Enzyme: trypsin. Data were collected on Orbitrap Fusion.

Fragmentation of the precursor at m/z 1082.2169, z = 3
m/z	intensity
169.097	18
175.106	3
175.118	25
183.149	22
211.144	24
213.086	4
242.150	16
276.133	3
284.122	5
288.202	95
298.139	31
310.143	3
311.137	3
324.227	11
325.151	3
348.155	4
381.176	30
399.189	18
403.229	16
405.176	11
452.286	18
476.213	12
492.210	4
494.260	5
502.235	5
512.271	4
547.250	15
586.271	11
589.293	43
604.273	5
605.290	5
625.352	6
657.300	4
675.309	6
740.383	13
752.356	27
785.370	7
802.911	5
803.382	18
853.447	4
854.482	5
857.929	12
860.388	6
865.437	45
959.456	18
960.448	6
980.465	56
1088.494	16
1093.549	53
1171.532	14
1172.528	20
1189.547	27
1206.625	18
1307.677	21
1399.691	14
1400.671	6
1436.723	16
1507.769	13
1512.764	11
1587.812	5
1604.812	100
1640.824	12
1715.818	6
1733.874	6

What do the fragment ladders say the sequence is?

Precursor at m/z 1082.2169 and 3+, hence neutral mass 3243.629 Da.

y-ion series, C-terminus onward, starting at 19.018 (water plus a proton):
y1 175.118: +156.100 = R
y2 288.202: +113.084 = L/I
y3 403.229: +115.027 = D
y? 589.293: +186.064 = a gap that fits W, or A + D, or E + G (order open)
y? 752.356: +163.063 = Y
y? 865.437: +113.081 = L/I
y? 980.465: +115.028 = D
y? 1093.549: +113.084 = L/I
y? 1206.625: +113.076 = L/I
y? 1307.677: +101.052 = T
y? 1436.723: +129.046 = E
y? 1507.769: +71.046 = A
y? 1604.812: +97.043 = P
Mass difference, last y ion to MH+: 1639.82 = an unresolved gap

With a proton (1.007) as the starting point, the b ladder from the N-terminus reads:
b? 276.133: +275.126 = a gap that fits F + Q, or K + M(+15.99) (order open)
b? 405.176: +129.043 = E
b? 476.213: +71.037 = A
b? 547.250: +71.037 = A
b? 604.273: +57.023 = G
b? 675.309: +71.036 = A
b? 860.388: +185.079 = a gap that fits A + N, or G + Q (order open)
b? 959.456: +99.068 = V
b? 1088.494: +129.038 = E
b? 1189.547: +101.053 = T
b? 1399.691: +210.144 = a gap that fits L/I + P (order open)
b? 1512.764: +113.073 = L/I
b? 1640.824: +128.060 = Q

Together the steps give [275.126 Da]EAAGA[185.079 Da]VET[210.144 Da]LQPAETLLDLY[186.064 Da]DLR, with each open stretch written as its mass. L is written for L/I.

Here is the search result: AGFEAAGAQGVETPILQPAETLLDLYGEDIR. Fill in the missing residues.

275.126 = AGF (calculated 275.127)
185.079 = QG (calculated 185.080)
210.144 = PI (calculated 210.137)
186.064 = GE (calculated 186.064)
The peptide's calculated mass is 3243.630 Da.

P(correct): 0.99
Fragment annotation: 169.097 -> int(PA) | 175.118 -> y_1 | 183.149 -> int(PI-28) | 211.144 -> int(PI) | 242.150 -> int(LQ) | 276.133 -> b_3 | 288.202 -> y_2 | 298.139 -> int(PAE) | 324.227 -> int(PIL) | 348.155 -> int(FEA) | 399.189 -> int(PAET) | 403.229 -> y_3 | 405.176 -> b_4 | 452.286 -> int(PILQ) | 476.213 -> b_5 | 512.271 -> int(PAETL) | 547.250 -> b_6 | 589.293 -> y_5 | 604.273 -> b_7 | 625.352 -> int(PAETLL) | 657.300 -> b_8-18 | 675.309 -> b_8 | 752.356 -> y_6 | 802.911 -> y_14^2+ | 857.929 -> y_15-18^2+ | 860.388 -> b_10 | 865.437 -> y_7 | 959.456 -> b_11 | 980.465 -> y_8 | 1088.494 -> b_12 | 1093.549 -> y_9 | 1171.532 -> b_13-18 | 1172.528 -> b_13-17 | 1189.547 -> b_13 | 1206.625 -> y_10 | 1307.677 -> y_11 | 1399.691 -> b_15 | 1436.723 -> y_12 | 1507.769 -> y_13 | 1512.764 -> b_16 | 1604.812 -> y_14 | 1640.824 -> b_17